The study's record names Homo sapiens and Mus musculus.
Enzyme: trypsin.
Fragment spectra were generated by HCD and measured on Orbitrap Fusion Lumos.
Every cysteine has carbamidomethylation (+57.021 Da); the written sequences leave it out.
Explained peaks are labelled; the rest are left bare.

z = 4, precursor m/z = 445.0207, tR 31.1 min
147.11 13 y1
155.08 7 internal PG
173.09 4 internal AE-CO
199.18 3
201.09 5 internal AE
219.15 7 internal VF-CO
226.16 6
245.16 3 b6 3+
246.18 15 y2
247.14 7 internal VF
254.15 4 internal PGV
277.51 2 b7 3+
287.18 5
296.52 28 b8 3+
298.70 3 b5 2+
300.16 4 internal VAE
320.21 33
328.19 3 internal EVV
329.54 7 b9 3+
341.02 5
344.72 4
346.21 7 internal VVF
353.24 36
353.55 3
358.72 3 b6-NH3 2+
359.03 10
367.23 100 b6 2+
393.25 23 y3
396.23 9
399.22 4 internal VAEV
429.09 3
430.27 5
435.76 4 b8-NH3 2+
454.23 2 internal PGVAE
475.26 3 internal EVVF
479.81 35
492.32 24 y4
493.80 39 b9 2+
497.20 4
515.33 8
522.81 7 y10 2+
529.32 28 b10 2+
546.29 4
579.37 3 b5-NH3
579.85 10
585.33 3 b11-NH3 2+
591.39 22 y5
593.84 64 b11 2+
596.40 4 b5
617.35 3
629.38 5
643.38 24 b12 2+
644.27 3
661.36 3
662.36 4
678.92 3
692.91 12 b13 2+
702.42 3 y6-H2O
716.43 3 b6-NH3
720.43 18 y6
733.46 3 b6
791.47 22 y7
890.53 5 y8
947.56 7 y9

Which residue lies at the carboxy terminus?
K, lysine.

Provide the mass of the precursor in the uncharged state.
By the relation M = (m/z − 1.00728) × 4, M is 1776.054 Da.

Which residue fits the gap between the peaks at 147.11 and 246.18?
Taking the difference yields 99.07, in agreement with valine (V), residue mass 99.07.

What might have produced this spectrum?
RARLVHPGVAEVVFVK
Posterior probability: 99%

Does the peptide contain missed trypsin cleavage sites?
2 (after R1 and R3).

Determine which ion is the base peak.
The peak at m/z 367.23 is assigned to b6 2+, which represents the first 6 residues (RARLVH), charge 2+.

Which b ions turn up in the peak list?
b5, b6, b7, b8, b9, b10, b11, b12 and b13.

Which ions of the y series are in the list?
y1, y2, y3, y4, y5, y6, y7, y8, y9 and y10.